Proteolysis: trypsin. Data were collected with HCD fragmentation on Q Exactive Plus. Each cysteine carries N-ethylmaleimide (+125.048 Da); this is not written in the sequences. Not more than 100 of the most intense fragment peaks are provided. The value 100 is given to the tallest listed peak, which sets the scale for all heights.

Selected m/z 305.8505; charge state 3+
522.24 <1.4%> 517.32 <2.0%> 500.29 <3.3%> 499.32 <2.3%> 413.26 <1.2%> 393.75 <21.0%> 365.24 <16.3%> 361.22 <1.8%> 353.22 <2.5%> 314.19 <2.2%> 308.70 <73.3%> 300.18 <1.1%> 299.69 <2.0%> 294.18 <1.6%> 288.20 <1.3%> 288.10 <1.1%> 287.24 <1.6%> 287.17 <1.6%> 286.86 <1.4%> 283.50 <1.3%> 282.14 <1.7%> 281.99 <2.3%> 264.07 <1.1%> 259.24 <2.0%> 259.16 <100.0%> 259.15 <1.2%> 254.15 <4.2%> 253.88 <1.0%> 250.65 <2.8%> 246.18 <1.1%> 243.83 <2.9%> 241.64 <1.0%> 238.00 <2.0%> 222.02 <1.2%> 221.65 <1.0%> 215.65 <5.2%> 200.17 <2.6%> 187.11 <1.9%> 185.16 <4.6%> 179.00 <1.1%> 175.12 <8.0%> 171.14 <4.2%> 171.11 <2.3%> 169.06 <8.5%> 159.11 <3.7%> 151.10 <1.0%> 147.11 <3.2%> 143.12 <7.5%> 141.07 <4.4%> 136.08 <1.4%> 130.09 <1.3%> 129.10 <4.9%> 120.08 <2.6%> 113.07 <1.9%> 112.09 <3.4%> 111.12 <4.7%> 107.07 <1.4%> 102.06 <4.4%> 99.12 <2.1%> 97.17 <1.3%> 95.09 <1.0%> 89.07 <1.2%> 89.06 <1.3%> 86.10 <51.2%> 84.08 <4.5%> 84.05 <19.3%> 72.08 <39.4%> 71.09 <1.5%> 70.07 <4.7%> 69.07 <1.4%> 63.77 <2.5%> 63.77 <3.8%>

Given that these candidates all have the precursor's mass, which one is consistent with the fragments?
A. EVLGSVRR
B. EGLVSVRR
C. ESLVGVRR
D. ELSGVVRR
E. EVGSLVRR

The answer is B. The b and y ion matches total 5 for A, 7 for B, 3 for C, 3 for D and 3 for E.

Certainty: secure
Labelled peaks: Imm-V at 72.08, Imm-E-H2O at 84.05, Imm-L/I at 86.10, a1+ at 102.06, Imm-R-NH3 at 112.09, int. GL-CO at 143.12, int. VS-CO at 159.11, b2-H2O+ at 169.06, int. GL at 171.11, y1+ at 175.12, int. VS at 187.11, y3++ at 215.65, y6+++ at 243.83, y4-NH3++ at 250.65, y4++ at 259.16, b3-H2O+ at 282.14, y5-H2O++ at 299.69, y5-NH3++ at 300.18, y5++ at 308.70, y2-NH3+ at 314.19, y6++ at 365.24, y7++ at 393.75, y3-NH3+ at 413.26, y4-NH3+ at 500.29, y4+ at 517.32